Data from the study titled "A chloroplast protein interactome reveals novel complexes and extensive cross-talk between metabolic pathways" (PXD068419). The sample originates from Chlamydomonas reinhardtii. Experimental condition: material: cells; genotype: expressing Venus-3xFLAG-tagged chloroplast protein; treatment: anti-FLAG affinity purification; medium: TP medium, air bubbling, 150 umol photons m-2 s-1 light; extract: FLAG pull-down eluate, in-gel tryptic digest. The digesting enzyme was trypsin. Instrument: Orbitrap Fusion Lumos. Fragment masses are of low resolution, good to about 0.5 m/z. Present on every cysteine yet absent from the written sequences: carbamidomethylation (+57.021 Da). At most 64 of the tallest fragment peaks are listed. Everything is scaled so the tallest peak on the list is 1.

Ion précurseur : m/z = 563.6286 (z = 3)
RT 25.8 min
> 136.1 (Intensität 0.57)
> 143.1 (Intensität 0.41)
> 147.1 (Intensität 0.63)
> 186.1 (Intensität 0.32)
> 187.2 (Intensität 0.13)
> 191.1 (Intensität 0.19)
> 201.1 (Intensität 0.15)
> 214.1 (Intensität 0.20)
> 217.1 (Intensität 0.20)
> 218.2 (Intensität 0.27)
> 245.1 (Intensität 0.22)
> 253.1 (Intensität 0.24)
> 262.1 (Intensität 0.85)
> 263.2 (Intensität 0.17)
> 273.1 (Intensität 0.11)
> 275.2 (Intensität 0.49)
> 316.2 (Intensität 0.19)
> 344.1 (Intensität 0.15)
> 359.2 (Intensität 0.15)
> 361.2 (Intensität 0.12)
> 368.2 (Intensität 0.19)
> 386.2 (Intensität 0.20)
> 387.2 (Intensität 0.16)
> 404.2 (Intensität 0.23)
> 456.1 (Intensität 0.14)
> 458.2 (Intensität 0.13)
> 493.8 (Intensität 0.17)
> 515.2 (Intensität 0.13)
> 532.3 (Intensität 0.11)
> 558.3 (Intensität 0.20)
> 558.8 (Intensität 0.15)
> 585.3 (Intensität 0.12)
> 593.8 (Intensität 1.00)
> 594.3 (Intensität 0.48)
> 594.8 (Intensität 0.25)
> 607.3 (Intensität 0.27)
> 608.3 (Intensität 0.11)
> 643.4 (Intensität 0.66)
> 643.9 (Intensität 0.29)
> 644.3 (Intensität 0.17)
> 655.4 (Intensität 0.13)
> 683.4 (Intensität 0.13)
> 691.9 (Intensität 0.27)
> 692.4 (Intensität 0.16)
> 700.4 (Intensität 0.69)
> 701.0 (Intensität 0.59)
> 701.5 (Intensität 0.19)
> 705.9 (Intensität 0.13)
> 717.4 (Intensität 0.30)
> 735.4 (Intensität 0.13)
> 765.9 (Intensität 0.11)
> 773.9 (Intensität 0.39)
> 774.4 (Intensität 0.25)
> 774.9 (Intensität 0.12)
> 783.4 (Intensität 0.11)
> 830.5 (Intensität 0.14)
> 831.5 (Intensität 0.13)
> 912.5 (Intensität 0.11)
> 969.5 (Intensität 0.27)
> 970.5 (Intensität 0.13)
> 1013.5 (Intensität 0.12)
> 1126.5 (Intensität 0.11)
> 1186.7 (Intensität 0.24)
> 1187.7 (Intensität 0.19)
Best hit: AAFNVAERLGQQEGAK
Match confidence: very strong, 99%
Also possible: none close
Modified residues: none
Chemical formula: C72H117N23O24
Precursor error: -0.1 ppm
Cleavages seen: 11 of 15
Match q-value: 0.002
Source protein: Uncharacterized protein (CHLRE_03g167400v5, A0A2K3DWT8)
Position in protein: 280-295
What each peak is: y11^2+ (593.8), a3 (262.1), y13^2+ (700.4), y12^2+ or b12^2+ (643.4), y1 (147.1), y3 (275.2), b2 (143.1), y14^2+ (773.9), y7 (717.4), y2 (218.2), y9-NH3 (969.5), y11 (1186.7), y4 or b4 (404.2), b4-H2O or y4-H2O (386.2), y10^2+ (558.3), y11 iso1 (1187.7), y9^2+ (493.8), y2-NH3 (201.1), y7^2+ (359.2), y8 (830.5), y9-NH3 iso1 (970.5), y5 (532.3)